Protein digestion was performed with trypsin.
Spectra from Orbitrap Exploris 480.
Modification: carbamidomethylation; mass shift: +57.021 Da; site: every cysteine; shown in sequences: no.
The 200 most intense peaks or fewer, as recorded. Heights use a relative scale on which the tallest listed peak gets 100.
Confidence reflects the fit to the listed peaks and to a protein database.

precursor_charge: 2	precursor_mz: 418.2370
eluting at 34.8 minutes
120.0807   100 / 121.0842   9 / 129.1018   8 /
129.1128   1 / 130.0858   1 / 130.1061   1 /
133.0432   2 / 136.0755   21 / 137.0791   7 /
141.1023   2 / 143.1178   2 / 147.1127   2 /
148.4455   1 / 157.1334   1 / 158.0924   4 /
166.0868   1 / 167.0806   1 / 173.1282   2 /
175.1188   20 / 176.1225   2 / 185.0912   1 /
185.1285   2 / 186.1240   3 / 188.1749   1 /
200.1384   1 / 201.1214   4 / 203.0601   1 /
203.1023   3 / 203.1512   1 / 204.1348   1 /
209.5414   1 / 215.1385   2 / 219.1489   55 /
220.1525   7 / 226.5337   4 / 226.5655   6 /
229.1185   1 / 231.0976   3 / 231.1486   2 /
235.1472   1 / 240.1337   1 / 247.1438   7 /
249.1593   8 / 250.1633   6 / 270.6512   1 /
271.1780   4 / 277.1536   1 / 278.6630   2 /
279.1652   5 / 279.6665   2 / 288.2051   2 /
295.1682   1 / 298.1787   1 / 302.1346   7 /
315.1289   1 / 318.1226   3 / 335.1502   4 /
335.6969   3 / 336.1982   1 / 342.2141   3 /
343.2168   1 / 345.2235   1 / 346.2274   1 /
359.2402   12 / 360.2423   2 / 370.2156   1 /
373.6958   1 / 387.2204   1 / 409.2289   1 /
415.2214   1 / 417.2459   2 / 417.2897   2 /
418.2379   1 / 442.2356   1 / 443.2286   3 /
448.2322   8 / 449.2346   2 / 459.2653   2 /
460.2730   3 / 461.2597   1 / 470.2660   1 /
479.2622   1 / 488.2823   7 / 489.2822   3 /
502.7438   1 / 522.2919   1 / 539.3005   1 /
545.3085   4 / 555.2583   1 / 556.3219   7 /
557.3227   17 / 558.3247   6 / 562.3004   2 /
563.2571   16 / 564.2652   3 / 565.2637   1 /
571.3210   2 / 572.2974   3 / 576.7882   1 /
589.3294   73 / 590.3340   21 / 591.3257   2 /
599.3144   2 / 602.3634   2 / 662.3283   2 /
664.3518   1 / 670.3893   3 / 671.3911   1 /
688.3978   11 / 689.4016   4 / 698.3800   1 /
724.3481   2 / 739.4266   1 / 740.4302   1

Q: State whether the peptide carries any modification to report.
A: Nope.

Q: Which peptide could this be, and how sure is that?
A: FVTEAIR - 0.99

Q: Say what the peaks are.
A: 175.1188 y(1) | 288.2051 y(2) | 359.2402 y(3) | 488.2823 y(4) | 589.3294 y(5) | 295.1682 y(5)^2 | 688.3978 y(6) | 247.1438 b(2) | 158.0924 y(1)-NH3 | 271.1780 y(2)-NH3 | 342.2141 y(3)-NH3 | 571.3210 y(5)-H2O | 572.2974 y(5)-NH3 | 670.3893 y(6)-H2O | 335.6969 y(6)-H2O^2 | 219.1489 a(2) | 409.2289 parent-H2O^2 | 418.2379 parent^2 | 157.1334 internal AI-CO | 173.1282 internal VT-CO | 185.1285 internal AI | 201.1214 internal VT | 203.1023 internal TE-CO | 231.0976 internal TE | 302.1346 internal TEA | 415.2214 internal TEAI | 120.0807 Imm-F | 129.1128 Imm-R | 121.0842 Imm-F+i | 176.1225 y(1)+i | 220.1525 a(2)+i | 336.1982 y(6)-H2O^2+i | 343.2168 y(3)-NH3+i | 360.2423 y(3)+i | 489.2822 y(4)+i | 590.3340 y(5)+i | 671.3911 y(6)-H2O+i | 689.4016 y(6)+i

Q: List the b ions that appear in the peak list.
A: b2.

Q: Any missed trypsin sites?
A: Zero missed sites.

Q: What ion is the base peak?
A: The identity of the m/z 120.0807 peak is Imm-F: the immonium ion of phenylalanine.